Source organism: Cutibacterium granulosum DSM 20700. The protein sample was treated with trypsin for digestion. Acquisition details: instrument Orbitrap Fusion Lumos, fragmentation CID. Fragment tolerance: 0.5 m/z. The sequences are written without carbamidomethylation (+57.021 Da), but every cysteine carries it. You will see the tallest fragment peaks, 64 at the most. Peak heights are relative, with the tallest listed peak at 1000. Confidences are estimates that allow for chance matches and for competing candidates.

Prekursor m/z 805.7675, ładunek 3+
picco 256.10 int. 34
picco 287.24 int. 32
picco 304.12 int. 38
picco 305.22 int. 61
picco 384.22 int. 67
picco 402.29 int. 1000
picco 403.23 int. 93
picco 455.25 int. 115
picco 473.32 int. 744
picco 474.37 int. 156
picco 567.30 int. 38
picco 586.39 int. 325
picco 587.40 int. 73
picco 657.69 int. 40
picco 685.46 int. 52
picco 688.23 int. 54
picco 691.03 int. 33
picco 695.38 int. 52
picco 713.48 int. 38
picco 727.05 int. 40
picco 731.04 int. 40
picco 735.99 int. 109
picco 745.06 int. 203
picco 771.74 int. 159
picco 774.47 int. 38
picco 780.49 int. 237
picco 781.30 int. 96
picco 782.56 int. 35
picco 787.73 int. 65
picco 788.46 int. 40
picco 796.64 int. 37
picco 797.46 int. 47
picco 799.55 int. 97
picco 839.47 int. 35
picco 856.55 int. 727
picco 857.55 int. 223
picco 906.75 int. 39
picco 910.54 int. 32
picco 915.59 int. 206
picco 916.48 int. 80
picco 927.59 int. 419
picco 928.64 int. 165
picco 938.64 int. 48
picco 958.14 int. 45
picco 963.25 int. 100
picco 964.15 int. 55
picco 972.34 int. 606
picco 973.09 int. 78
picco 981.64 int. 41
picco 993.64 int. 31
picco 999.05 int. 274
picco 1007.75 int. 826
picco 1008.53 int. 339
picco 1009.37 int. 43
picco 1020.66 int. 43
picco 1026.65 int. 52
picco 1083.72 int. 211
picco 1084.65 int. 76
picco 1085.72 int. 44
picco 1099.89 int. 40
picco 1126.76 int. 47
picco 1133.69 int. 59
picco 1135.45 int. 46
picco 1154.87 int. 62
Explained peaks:
ion	m/z
y3	305.22
y4	402.29
y5	473.32
y6	586.39
y7	685.46
y8	799.55
y9	856.55
y10	927.59
y11	1026.65
y12	1083.72
b7	788.46
b9	1020.66
b10	1133.69
b10 2+	567.30
b13 2+	695.38
b14 2+	745.06
b15 2+	780.49
b18 2+	915.59
b19 2+	972.34
b20 2+	1007.75
y5-H2O	455.25
y9-NH3	839.47
y10-NH3	910.54
b14-H2O 2+	735.99
b15-H2O 2+	771.74
b19-H2O 2+	963.25
y4 isotope	403.23
y5 isotope	474.37
y6 isotope	587.40
y9 isotope	857.55
y10 isotope	928.64
y12 isotope	1084.65
Call: FREGLNATMLQAGVAGNVIAPSAK
Confidence: 99%
Molecular formula: C105H175N31O32S
Protein's organism: Cutibacterium granulosum
Order not shown by the fragments: F1-A7, T8-M9, Q11-A12, S22-K24